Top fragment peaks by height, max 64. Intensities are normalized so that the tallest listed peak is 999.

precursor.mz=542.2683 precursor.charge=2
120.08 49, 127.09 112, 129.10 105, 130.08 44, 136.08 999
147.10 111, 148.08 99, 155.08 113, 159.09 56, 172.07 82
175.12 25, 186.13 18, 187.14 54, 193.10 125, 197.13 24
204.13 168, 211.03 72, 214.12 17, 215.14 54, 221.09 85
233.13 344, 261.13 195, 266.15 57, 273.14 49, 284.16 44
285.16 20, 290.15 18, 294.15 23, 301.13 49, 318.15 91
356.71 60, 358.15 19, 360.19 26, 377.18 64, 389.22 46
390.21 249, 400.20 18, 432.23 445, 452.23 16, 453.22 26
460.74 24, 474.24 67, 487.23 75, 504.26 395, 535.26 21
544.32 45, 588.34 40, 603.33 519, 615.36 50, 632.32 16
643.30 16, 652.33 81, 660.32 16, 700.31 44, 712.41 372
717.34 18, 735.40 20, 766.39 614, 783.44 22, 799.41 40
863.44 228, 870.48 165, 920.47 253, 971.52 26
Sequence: YGPYVNWGK, 0.99
Elemental formula: C53H70N12O13 | Calculated monoisotopic mass: 1082.5185 Da | Precursor error: +3.2 ppm | Bond coverage: 7 of 8 | Protein match: DNA topoisomerase 1 (topA, Q578A3) | Location: 798-806 | Precursor neutral mass: 1082.522 Da | Stretches of unproven order: G8-K9
Marked peaks:
120.08 49 "?", 127.09 112 "?", 129.10 105 "y1-H2O", 130.08 44 "?", 136.08 999 "immonium Y"
147.10 111 "?", 148.08 99 "?", 155.08 113 "?", 159.09 56 "immonium W", 172.07 82 "?"
175.12 25 "?", 186.13 18 "y2-H2O", 187.14 54 "?", 193.10 125 "a2", 197.13 24 "?"
204.13 168 "y2", 211.03 72 "?", 214.12 17 "VN internal", 215.14 54 "?", 221.09 85 "b2"
233.13 344 "PY-CO internal", 261.13 195 "PY internal", 266.15 57 "?", 273.14 49 "NW-CO internal", 284.16 44 "?"
285.16 20 "?", 290.15 18 "a3", 294.15 23 "?", 301.13 49 "NW internal", 318.15 91 "b3"
356.71 60 "?", 358.15 19 "NWG internal", 360.19 26 "PYV internal", 377.18 64 "YVN internal", 389.22 46 "?"
390.21 249 "y3", 400.20 18 "VNW internal", 432.23 445 "y7 2+", 452.23 16 "y8-NH3 2+", 453.22 26 "?"
460.74 24 "y8 2+", 474.24 67 "PYVN internal", 487.23 75 "y4-NH3", 504.26 395 "y4", 535.26 21 "?"
544.32 45 "?", 588.34 40 "?", 603.33 519 "y5", 615.36 50 "?", 632.32 16 "?"
643.30 16 "?", 652.33 81 "?", 660.32 16 "PYVNW internal", 700.31 44 "?", 712.41 372 "?"
717.34 18 "PYVNWG internal", 735.40 20 "?", 766.39 614 "y6", 783.44 22 "?", 799.41 40 "?"
863.44 228 "y7", 870.48 165 "?", 920.47 253 "y8", 971.52 26 "?"

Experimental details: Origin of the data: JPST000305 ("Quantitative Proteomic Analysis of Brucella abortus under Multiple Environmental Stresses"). Derived from Brucella abortus. Recorded for this sample: strain: 104-M; material: cells. Enzymatic digestion was performed using trypsin. The spectra were recorded on Q Exactive.